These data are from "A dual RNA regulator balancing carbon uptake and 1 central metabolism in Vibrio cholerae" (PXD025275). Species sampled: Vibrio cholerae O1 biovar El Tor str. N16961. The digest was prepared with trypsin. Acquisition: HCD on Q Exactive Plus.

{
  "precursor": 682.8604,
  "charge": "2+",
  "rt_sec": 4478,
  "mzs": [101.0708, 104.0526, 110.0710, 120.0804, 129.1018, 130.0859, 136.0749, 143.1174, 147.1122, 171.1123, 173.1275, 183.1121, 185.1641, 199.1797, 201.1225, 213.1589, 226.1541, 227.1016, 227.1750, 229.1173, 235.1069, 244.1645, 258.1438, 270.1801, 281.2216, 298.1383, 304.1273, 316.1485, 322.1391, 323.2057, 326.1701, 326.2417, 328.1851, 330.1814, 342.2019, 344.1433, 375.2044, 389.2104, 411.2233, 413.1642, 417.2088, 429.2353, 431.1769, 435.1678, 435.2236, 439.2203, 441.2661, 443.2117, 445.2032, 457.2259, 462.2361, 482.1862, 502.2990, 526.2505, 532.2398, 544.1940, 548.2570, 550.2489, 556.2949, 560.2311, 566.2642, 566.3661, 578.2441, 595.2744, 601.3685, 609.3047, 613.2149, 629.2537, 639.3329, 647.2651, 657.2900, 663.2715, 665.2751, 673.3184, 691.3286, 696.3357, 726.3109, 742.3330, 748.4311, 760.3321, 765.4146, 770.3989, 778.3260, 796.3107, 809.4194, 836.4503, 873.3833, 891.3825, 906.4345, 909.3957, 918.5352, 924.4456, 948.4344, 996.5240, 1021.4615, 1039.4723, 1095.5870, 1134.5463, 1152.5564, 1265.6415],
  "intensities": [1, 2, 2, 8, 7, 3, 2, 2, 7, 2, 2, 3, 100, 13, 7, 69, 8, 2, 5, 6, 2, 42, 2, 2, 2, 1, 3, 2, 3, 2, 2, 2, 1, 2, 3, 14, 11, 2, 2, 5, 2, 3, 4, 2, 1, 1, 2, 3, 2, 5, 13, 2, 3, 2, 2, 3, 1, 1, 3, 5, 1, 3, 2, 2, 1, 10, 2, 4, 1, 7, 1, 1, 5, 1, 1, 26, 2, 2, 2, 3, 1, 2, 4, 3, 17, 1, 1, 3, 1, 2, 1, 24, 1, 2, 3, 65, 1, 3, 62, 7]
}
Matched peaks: imm M = 104.0526 | imm F = 120.0804 | y1-H2O = 129.1018 | y1-NH3 = 130.0859 | y1 = 147.1122 | internal LS-CO = 173.1275 | internal LS-H2O = 183.1121 | a2 = 185.1641 | internal LI-CO = 199.1797 | internal LS = 201.1225 | b2 = 213.1589 | y2-H2O = 226.1541 | internal LI = 227.1750 | internal ID = 229.1173 | internal SF = 235.1069 | y2 = 244.1645 | internal DLS-H2O = 298.1383 | internal SFS-H2O = 304.1273 | internal DLS = 316.1485 | internal SFS = 322.1391 | b3 = 326.2417 | internal LID = 342.2019 | internal IDD = 344.1433 | y3 = 375.2044 | internal DDLS = 431.1769 | internal LSFS = 435.2236 | b4 = 441.2661 | internal LIDD = 457.2259 | y4 = 462.2361 | b5 = 556.2949 | y5 = 609.3047 | y6 = 696.3357 | y7 = 809.4194 | y8-H2O = 906.4345 | y8 = 924.4456 | y9-H2O = 1021.4615 | y9 = 1039.4723 | y10-H2O = 1134.5463 | y10 = 1152.5564 | y11 = 1265.6415
Proposed sequence: VLIDDLSFSMPK
Confidence in the match: near certain, 99%
Formula: C62H101N13O19S
Calculated monoisotopic mass: 1363.7057 Da
Precursor mass error: +0.4 ppm
Matched intensity: 82%
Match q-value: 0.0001
Species: Vibrio cholerae
Observed mass: 1363.706 Da